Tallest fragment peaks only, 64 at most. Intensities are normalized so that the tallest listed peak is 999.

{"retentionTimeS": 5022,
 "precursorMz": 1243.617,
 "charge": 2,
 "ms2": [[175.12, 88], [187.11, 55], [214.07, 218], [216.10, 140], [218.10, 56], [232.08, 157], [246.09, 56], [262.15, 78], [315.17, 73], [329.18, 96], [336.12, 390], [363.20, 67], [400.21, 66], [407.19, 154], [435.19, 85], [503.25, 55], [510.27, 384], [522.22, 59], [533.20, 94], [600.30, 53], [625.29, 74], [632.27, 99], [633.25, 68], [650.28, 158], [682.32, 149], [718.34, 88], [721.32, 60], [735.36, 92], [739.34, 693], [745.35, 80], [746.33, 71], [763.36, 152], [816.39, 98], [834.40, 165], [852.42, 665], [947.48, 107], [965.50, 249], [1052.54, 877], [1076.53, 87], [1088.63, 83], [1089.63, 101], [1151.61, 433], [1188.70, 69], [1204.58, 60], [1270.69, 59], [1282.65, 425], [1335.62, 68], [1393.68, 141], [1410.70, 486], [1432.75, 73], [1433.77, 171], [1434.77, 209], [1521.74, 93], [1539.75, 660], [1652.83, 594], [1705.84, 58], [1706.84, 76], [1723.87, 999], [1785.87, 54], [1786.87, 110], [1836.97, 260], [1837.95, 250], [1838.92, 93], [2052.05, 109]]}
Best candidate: YGDVSQIALEQMVSILGGDFTSR
Posterior probability: 99%
Modified residues: none; Calculated monoisotopic mass: 2485.2159 Da; Share of listed intensity explained: 79%; Protein: Predicted Zn-dependent peptidase (SAMN05192540_2771, A0A1H4R627); Position in protein: 728-750; Precursor neutral mass: 2485.219 Da; Order not shown by the fragments: Y1-D3
Ion assignments: y16 = 1723.87; y10 = 1052.54; y7 = 739.34; y8 = 852.42; y14 = 1539.75; y15 = 1652.83; y13 = 1410.70; y11 = 1151.61; y12 = 1282.65; b3 = 336.12; y4 = 510.27; y9 = 965.50; b8 = 834.40; b6 = 650.28; a4 = 407.19; b7 = 763.36; y6 = 682.32; y13-NH3 = 1393.68; internal SQ = 216.10; y19 = 2052.05; b9 = 947.48; b6-H2O = 632.27; b8-H2O = 816.39; internal SQI = 329.18; y1 = 175.12; b10 = 1076.53; b4 = 435.19; b7-H2O = 745.35; y2 = 262.15; y16-NH3 = 1706.84; y5 = 625.29; internal VSQ = 315.17; b7-NH3 = 746.33; b12 = 1335.62; b6-NH3 = 633.25; y3 = 363.20; b11 = 1204.58; b5 = 522.22; y16-H2O = 1705.84; internal VS = 187.11

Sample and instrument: Species of origin: Maribacter sp. MAR_2009_72. The sample: strain: MAR_2009_72 (DSM 29384); material: cells; medium: HaHa_100V with 0.3 g/L casamino acids; treatment: galactose; dose: 2 g/L; time: harvest at OD600 0.25. Protein cleavage by trypsin. Tandem mass spectra were obtained on Q Exactive HF by means of HCD fragmentation.